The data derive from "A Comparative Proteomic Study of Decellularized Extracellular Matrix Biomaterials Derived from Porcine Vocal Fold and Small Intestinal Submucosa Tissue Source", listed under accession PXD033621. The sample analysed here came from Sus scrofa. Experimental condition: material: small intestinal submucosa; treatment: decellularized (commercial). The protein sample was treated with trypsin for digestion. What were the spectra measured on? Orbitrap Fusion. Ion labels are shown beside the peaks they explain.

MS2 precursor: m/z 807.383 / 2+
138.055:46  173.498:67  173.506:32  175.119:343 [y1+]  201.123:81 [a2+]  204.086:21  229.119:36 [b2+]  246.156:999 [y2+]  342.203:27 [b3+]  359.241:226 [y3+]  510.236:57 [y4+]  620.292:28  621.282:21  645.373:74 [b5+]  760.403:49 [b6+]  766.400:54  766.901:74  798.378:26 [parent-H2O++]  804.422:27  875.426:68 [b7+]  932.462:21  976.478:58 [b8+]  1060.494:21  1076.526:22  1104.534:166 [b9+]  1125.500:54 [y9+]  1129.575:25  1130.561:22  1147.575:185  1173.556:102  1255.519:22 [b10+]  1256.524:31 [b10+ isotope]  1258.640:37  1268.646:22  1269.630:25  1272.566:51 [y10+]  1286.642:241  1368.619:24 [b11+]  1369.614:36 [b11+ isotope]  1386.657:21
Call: DLLFRDDTQC(triox)LAR - good, 90%
Modified residues: trioxidation on C10
Theoretical neutral mass: 1612.7515 Da
Order not fixed by the main ion series: D1-L2